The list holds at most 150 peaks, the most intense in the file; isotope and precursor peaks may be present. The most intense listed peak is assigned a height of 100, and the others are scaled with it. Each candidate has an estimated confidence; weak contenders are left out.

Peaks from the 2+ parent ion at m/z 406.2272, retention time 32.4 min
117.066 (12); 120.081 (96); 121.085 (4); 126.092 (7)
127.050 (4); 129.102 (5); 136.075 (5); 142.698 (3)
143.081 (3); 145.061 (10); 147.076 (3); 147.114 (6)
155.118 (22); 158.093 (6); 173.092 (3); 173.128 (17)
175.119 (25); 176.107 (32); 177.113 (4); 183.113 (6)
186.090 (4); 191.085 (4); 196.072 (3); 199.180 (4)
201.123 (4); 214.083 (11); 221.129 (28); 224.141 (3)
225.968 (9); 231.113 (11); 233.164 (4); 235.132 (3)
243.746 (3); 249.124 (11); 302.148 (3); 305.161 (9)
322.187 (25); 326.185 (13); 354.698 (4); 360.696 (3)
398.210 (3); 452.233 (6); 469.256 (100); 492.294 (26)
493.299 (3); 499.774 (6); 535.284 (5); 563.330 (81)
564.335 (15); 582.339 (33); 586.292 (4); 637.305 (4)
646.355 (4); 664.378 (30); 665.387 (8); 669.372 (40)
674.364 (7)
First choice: FTAGIFR - high, 95%
Molecular formula: C39H58N10O9
Calculated mass: 810.4388 Da
Precursor mass error: +1.3 ppm
Residues the ladder does not order: G4-I5
Labelled peaks: y1 = 175.119 | y2 = 322.187 | y4 = 492.294 | y5 = 563.330 | y6 = 664.378 | b2 = 249.124 | y1-NH3 = 158.093 | y2-NH3 = 305.161 | b2-H2O = 231.113 | b3-H2O = 302.148 | a2 = 221.129 | int TA = 173.092 | Imm-F = 120.081 | Imm-F 13C = 121.085 | y4 13C = 493.299 | y5 13C = 564.335 | y6 13C = 665.387

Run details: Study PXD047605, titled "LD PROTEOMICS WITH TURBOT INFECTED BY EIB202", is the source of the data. The sample originates from Scophthalmus maximus. Conditions of this sample: material: liver lipid droplets; time: 48 hours post-injection; treatment: PBS injection (control). Digestion protease: trypsin. Spectra from Q Exactive HF, fragmentation method HCD.